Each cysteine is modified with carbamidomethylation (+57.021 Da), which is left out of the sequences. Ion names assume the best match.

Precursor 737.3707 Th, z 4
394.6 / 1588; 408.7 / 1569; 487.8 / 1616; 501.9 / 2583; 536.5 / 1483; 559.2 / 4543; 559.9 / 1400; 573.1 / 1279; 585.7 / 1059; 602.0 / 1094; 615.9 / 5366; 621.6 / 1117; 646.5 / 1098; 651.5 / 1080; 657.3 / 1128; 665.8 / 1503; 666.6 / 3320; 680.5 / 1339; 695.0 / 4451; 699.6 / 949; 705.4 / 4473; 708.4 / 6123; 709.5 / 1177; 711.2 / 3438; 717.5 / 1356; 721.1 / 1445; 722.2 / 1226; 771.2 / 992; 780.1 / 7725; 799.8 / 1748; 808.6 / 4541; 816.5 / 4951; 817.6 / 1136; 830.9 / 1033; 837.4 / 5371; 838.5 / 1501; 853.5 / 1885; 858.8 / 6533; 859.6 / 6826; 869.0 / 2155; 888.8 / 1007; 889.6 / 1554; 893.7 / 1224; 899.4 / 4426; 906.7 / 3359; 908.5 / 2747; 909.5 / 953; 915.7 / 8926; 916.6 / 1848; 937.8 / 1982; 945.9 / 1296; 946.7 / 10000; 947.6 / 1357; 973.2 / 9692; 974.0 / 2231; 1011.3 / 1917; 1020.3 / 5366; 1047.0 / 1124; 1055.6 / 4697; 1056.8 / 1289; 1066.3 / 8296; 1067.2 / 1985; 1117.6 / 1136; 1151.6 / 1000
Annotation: y4 = 536.5; y6 +GD = 708.4; y7 +E = 837.4; y8 +A = 908.5; y11++ +ADF = 621.6; y12++ +F = 695.0; y14++ +QV = 808.6; y15++ +T = 858.8; y16++ +L = 915.7; y17++ +D = 973.2; y18++ +W = 1066.3; y18+++ = 711.2; b5 = 646.5; b6 +A = 717.5; b7 +V = 816.5; b8++ +W = 501.9; b9 +D = 1117.6; b10++ +L = 615.9; b11++ +T = 666.6; b13++ +QV = 780.1; b16++ +FAD = 946.7; b17++ +F = 1020.3; b23+++ = 899.4; b17-H2O++ = 1011.3; b14++ or b22+++ = 853.5; y9 or b18++ = 1055.6; y6 13C = 709.5; b7 13C = 817.6; y7 13C = 838.5; y8 13C = 909.5
First choice: VK(+8)R(+10)EDAVWDLTQVFADFAEGDFHPK(+8), probability 99%
Modifications: a heavy SILAC label on K2, a heavy SILAC label on R3 and a heavy SILAC label on K25; Calculated monoisotopic mass: 2945.4558 Da; Precursor error: -0.7 ppm; Explained intensity: 67%; Backbone bonds with an ion: 15 of 24; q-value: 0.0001; Observed mass: 2945.454 Da; Order taken from the database: V1-D5, Q12-V13, A15-D16, G20-D21, F22-H23, P24-K25

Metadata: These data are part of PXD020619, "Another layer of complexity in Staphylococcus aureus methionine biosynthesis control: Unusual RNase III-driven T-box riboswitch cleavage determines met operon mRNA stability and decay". The analysed material came from Staphylococcus aureus subsp. aureus str. Newman. Cleaved with trypsin. The method of fragmentation was CID. Expect fragment mass errors of up to 0.5 m/z.